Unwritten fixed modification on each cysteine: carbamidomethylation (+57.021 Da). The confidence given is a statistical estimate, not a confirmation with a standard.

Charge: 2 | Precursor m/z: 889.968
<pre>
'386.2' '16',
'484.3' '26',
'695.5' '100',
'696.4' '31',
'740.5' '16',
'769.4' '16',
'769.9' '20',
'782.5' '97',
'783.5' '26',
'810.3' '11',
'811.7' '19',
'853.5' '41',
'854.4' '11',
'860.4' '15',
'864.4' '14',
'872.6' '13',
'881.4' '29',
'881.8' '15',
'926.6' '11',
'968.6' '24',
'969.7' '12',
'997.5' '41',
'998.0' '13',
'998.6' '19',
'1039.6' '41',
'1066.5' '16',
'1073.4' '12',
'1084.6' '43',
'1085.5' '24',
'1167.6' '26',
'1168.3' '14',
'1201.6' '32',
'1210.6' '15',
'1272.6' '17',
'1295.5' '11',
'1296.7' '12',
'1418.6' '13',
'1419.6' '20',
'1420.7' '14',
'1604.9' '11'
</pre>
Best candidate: LQQLEQADASPNPLVR
Certainty: 99%
Modifications: none
Monoisotopic mass: 1777.9323 Da
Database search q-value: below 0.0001
Source protein: Uncharacterized protein (AB1Y20_016371, A0AB34IF13)
Residues: 310-325
Protein's organism: Prymnesium parvum
Precursor neutral mass: 1777.921 Da
Order not shown by the fragments: L1-Q2, Q3-L4, P11-N12, P13-V15
Annotation: 695.5: y6 | 782.5: y7 | 1084.6: b10 | 1039.6: y10 | 853.5: y8 | 997.5: b9 | 696.4: y6 isotope | 1167.6: y11 | 484.3: y4 | 968.6: y9 | 1085.5: b10 isotope | 811.7: b7 | 769.4: y14++ | 1066.5: b10-H2O | 740.5: b6 | 1296.7: y12 | 969.7: y9 isotope | 1604.9: b15 | 926.6: b8 | 854.4: y8 isotope | 1295.5: b12

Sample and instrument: Species sampled: Prymnesium parvum. Sample conditions: strain: 12B1; material: lyophilized cell pellet; extract: tryptic peptides (urea/SDS lysate). The digesting enzyme was trypsin. Instrument used: Orbitrap Fusion. Fragmentation used: CID. Fragments were measured at unit resolution, so match them within 0.5 m/z.